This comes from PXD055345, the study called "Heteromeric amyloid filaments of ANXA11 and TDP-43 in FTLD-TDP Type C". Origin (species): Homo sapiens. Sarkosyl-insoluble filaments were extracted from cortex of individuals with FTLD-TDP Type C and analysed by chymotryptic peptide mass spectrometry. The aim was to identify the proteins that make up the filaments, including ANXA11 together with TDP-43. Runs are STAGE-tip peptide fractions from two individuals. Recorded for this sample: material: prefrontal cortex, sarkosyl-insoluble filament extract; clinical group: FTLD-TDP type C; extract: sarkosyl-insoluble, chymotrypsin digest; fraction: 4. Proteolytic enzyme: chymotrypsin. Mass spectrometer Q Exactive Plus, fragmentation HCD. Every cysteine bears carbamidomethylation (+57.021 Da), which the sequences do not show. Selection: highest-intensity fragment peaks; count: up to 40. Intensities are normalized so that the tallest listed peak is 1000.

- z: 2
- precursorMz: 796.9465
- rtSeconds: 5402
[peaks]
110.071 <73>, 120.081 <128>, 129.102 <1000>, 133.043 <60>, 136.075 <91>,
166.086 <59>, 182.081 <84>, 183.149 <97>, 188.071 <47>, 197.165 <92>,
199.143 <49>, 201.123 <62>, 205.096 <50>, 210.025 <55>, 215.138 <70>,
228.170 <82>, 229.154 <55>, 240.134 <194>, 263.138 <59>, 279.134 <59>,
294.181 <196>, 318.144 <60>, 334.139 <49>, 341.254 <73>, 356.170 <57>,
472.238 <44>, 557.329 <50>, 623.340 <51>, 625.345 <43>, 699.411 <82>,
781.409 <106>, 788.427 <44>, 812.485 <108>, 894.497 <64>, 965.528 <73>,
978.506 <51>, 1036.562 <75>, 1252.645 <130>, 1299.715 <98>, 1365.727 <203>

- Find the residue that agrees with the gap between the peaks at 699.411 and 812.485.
  Taking the difference yields 113.074, in agreement with leucine or isoleucine (L/I), residue mass 113.084.

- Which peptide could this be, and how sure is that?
  1. KVLSEAAISASLEKF, probability 99%

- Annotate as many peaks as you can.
  166.086 = y1, 294.181 = y2, 623.340 = y5, 781.409 = y7, 894.497 = y8, 965.528 = y9, 1036.562 = y10, 1252.645 = y12, 1365.727 = y13, 228.170 = b2, 341.254 = b3, 557.329 = b5, 699.411 = b7, 812.485 = b8, 1299.715 = b13, 788.427 = prec-NH3(2+), 120.081 = immonium F

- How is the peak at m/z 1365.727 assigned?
  Ion: y13. m/z: 1365.727. Corresponds to the last 13 residues (LSEAAISASLEKF), charge 1+.

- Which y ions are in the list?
  y1, y2, y5, y7, y8, y9, y10, y12 and y13.

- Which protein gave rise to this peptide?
  Fatty acid CoA ligase Acsl3 (ACSL3, O95573), residues 660 to 674.

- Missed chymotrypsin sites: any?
  2, located after L3 and L12.